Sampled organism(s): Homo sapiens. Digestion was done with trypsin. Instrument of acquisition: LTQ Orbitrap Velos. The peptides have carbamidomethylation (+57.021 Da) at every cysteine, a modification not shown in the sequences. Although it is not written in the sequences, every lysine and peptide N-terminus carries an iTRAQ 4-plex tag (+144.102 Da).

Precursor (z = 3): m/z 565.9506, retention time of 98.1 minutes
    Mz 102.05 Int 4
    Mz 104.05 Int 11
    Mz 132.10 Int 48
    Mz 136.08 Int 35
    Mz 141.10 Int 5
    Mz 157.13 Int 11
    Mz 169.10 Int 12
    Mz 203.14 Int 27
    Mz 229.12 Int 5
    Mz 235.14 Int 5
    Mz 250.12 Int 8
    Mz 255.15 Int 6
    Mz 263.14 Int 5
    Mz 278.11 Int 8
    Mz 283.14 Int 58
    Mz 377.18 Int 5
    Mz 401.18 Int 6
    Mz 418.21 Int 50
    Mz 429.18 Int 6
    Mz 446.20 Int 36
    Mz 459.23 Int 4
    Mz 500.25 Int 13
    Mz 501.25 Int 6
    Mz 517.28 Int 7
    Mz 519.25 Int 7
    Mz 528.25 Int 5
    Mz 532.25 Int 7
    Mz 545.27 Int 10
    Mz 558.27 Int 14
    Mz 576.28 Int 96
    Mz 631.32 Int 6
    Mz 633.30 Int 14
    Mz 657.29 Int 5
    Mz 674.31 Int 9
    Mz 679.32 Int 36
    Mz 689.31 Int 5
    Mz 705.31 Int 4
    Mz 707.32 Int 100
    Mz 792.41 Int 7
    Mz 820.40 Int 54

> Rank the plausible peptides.
* TGDTGMLPANYVEAI	very high

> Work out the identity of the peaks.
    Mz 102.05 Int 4 E immonium
    Mz 104.05 Int 11 M immonium
    Mz 132.10 Int 48 y1
    Mz 136.08 Int 35 Y immonium
    Mz 141.10 Int 5 PA-CO internal
    Mz 157.13 Int 11 ?
    Mz 169.10 Int 12 PA internal
    Mz 203.14 Int 27 y2
    Mz 229.12 Int 5 VE internal
    Mz 235.14 Int 5 YV-CO internal
    Mz 250.12 Int 8 NY-CO internal
    Mz 255.15 Int 6 ?
    Mz 263.14 Int 5 YV internal
    Mz 278.11 Int 8 NY internal
    Mz 283.14 Int 58 PAN internal
    Mz 377.18 Int 5 NYV internal
    Mz 401.18 Int 6 ?
    Mz 418.21 Int 50 b3
    Mz 429.18 Int 6 ?
    Mz 446.20 Int 36 PANY internal
    Mz 459.23 Int 4 ?
    Mz 500.25 Int 13 ?
    Mz 501.25 Int 6 b4-H2O
    Mz 517.28 Int 7 ?
    Mz 519.25 Int 7 b4
    Mz 528.25 Int 5 ?
    Mz 532.25 Int 7 ?
    Mz 545.27 Int 10 PANYV internal
    Mz 558.27 Int 14 b5-H2O
    Mz 576.28 Int 96 b5
    Mz 631.32 Int 6 ?
    Mz 633.30 Int 14 ?
    Mz 657.29 Int 5 ?
    Mz 674.31 Int 9 PANYVE internal
    Mz 679.32 Int 36 a6
    Mz 689.31 Int 5 b6-H2O
    Mz 705.31 Int 4 ?
    Mz 707.32 Int 100 b6
    Mz 792.41 Int 7 a7
    Mz 820.40 Int 54 b7

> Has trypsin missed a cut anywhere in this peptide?
No site was missed.

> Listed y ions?
y1 and y2.

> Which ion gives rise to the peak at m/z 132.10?
The peak at m/z 132.10 belongs to y1, i.e. the last residue (I), charge 1+.